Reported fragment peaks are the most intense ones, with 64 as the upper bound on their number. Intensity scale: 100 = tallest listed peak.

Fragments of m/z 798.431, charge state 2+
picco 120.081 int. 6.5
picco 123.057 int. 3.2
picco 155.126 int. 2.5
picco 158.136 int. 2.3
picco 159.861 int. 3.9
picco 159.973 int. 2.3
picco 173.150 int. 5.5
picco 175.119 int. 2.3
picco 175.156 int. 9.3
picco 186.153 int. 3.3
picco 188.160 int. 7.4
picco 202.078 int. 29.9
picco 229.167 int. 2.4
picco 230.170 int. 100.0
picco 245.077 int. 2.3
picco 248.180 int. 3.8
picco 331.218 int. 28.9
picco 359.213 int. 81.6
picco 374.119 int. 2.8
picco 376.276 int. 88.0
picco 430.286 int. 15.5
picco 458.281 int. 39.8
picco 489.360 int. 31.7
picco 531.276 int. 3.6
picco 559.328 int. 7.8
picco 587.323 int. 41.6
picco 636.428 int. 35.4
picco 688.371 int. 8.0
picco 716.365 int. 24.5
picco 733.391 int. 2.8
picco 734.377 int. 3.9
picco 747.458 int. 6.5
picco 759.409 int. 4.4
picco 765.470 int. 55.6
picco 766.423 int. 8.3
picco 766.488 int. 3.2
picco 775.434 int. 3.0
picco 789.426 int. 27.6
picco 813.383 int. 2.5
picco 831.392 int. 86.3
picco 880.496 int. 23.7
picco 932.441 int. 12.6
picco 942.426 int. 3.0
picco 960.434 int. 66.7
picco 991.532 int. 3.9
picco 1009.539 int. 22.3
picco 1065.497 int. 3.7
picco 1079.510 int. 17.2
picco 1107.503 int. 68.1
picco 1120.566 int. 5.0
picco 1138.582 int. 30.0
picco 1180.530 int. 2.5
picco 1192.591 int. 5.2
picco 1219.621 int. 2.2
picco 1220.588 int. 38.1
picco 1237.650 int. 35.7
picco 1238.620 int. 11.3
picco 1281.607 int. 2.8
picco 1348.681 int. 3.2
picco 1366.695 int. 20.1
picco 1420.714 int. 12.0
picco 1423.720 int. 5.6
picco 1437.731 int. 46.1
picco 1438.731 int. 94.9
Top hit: [+229.1629]-EVEEDEFIK[+229.1629], probability 0.99
Modified residues: a TMT 6/10/11-plex tag on the N-terminus and a TMT 6/10/11-plex tag on K9; Molecular formula: C66[13C]8H116N12[15N]2O24; Theoretical neutral mass: 1594.8496 Da; Matched intensity: 77%
Fragment matches:
picco 120.081 int. 6.5 "imm. F"
picco 123.057 int. 3.2 "?"
picco 155.126 int. 2.5 "?"
picco 158.136 int. 2.3 "?"
picco 159.861 int. 3.9 "?"
picco 159.973 int. 2.3 "?"
picco 173.150 int. 5.5 "?"
picco 175.119 int. 2.3 "?"
picco 175.156 int. 9.3 "?"
picco 186.153 int. 3.3 "?"
picco 188.160 int. 7.4 "?"
picco 202.078 int. 29.9 "?"
picco 229.167 int. 2.4 "?"
picco 230.170 int. 100.0 "cleaved tag"
picco 245.077 int. 2.3 "ED internal"
picco 248.180 int. 3.8 "?"
picco 331.218 int. 28.9 "a1"
picco 359.213 int. 81.6 "b1"
picco 374.119 int. 2.8 "EED internal"
picco 376.276 int. 88.0 "y1"
picco 430.286 int. 15.5 "a2"
picco 458.281 int. 39.8 "b2"
picco 489.360 int. 31.7 "y2"
picco 531.276 int. 3.6 "?"
picco 559.328 int. 7.8 "a3"
picco 587.323 int. 41.6 "b3"
picco 636.428 int. 35.4 "y3"
picco 688.371 int. 8.0 "a4"
picco 716.365 int. 24.5 "b4"
picco 733.391 int. 2.8 "?"
picco 734.377 int. 3.9 "?"
picco 747.458 int. 6.5 "y4-18"
picco 759.409 int. 4.4 "?"
picco 765.470 int. 55.6 "y4"
picco 766.423 int. 8.3 "?"
picco 766.488 int. 3.2 "?"
picco 775.434 int. 3.0 "?"
picco 789.426 int. 27.6 "parent-18^2"
picco 813.383 int. 2.5 "b5-18"
picco 831.392 int. 86.3 "b5"
picco 880.496 int. 23.7 "y5"
picco 932.441 int. 12.6 "a6"
picco 942.426 int. 3.0 "b6-18"
picco 960.434 int. 66.7 "b6"
picco 991.532 int. 3.9 "y6-18"
picco 1009.539 int. 22.3 "y6"
picco 1065.497 int. 3.7 "?"
picco 1079.510 int. 17.2 "a7"
picco 1107.503 int. 68.1 "b7"
picco 1120.566 int. 5.0 "y7-18"
picco 1138.582 int. 30.0 "y7"
picco 1180.530 int. 2.5 "?"
picco 1192.591 int. 5.2 "a8"
picco 1219.621 int. 2.2 "?"
picco 1220.588 int. 38.1 "b8"
picco 1237.650 int. 35.7 "y8"
picco 1238.620 int. 11.3 "?"
picco 1281.607 int. 2.8 "?"
picco 1348.681 int. 3.2 "?"
picco 1366.695 int. 20.1 "?"
picco 1420.714 int. 12.0 "?"
picco 1423.720 int. 5.6 "?"
picco 1437.731 int. 46.1 "?"
picco 1438.731 int. 94.9 "?"

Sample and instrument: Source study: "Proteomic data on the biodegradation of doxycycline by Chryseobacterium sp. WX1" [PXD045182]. Sample: Chryseobacterium sp. P567. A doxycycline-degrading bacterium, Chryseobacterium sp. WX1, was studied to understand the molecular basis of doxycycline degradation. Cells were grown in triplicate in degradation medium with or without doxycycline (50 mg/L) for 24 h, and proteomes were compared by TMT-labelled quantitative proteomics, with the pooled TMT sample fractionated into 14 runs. The digesting enzyme was trypsin. Peptides were fragmented with HCD and the spectra were recorded on Orbitrap Exploris 480.